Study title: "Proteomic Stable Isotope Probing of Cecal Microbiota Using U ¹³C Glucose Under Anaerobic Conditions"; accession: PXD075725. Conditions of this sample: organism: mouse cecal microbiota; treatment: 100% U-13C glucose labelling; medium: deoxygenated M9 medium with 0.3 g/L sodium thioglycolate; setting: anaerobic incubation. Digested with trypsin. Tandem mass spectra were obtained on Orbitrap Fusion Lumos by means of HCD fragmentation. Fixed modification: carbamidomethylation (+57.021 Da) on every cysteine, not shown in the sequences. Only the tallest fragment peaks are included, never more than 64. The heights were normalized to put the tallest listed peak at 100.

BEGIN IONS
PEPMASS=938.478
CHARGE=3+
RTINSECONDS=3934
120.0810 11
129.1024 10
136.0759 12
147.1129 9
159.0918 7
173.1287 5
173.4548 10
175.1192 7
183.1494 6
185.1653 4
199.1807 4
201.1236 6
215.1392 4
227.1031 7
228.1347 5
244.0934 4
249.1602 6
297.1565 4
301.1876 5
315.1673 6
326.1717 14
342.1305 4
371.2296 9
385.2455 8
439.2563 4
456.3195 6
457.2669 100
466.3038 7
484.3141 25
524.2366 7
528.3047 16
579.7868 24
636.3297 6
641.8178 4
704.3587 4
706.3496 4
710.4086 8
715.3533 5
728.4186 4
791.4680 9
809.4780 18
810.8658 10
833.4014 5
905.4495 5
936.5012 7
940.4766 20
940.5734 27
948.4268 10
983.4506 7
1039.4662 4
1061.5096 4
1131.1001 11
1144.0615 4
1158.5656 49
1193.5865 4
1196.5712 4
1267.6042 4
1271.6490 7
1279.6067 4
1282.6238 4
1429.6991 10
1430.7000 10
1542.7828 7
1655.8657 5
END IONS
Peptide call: VNTIVVSTSHDEFILPLDETEQAQK [firm, 98%]
PTMs: none | Chemical formula: C123H197N31O44 | Calculated mass: 2812.4131 Da | Matched intensity: 35% | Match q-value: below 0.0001 | Stretches of unproven order: V1-T3, V6-E12, T20-Q24
Marked peaks: 147.1129 y1; 704.3587 y6; 833.4014 y7; 948.4268 y8; 1061.5096 y9; 1158.5656 y10; 579.7868 y10²⁺; 1271.6490 y11; 636.3297 y11²⁺; 1144.0615 y20²⁺; 1193.5865 y21²⁺; 315.1673 b3; 1282.6238 b12; 641.8178 b12²⁺; 1429.6991 b13; 715.3533 b13²⁺; 1542.7828 b14; 1655.8657 b15; 129.1024 y1-H2O; 297.1565 b3-H2O; 706.3496 b13-H2O²⁺; 326.1717 internal PLD; 439.2563 internal LPLD; 120.0810 immonium F; 1430.7000 b13 iso1